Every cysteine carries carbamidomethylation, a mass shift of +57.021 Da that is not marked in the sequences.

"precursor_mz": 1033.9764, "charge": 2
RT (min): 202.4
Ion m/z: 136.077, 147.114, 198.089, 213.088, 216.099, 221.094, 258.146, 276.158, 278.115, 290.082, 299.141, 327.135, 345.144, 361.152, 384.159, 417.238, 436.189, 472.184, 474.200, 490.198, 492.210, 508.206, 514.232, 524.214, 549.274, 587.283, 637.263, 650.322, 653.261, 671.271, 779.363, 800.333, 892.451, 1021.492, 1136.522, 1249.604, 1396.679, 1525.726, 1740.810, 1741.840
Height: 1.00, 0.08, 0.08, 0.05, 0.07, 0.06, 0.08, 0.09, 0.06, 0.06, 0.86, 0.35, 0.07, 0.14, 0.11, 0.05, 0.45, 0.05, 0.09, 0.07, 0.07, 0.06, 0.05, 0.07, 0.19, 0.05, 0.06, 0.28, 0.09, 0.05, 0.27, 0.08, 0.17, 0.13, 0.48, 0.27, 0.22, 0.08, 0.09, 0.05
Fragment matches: 136.077 (immonium Y), 147.114 (y(1)), 198.089 (internal GGT-H2O), 216.099 (internal GGT), 221.094 (internal YG), 258.146 (y(2)-H2O), 276.158 (y(2)), 278.115 (internal YGG), 290.082 (internal CQ[+0.9840]), 299.141 (a(2)), 327.135 (b(2)), 345.144 (internal GGTE), 384.159 (b(3)), 436.189 (y(3)), 524.214 (b(5)-H2O), 549.274 (y(4)), 650.322 (y(5)), 653.261 (b(6)-H2O), 671.271 (b(6)), 779.363 (y(6)), 800.333 (b(7)-H2O), 892.451 (y(7)), 1021.492 (y(8)), 1136.522 (y(9)), 1249.604 (y(10)), 1396.679 (y(11)), 1525.726 (y(12)), 1740.810 (y(15))
Match: YYGGTEFIDELETLCQ[+0.9840]K (0.99)
Modified residues: deamidation on Q16 | Calculated monoisotopic mass: 2065.9190 Da | Mass error: +9.3 ppm | Intensity explained: 88% | Protein's organism: Homo sapiens | Observed mass: 2065.938 Da | Residues the ladder does not order: G4-T5

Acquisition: Organism(s): Homo sapiens. Experimental condition: method: Q Exactive, LC-MS/MS. Digestion was done with trypsin. Ion dissociation was performed by HCD.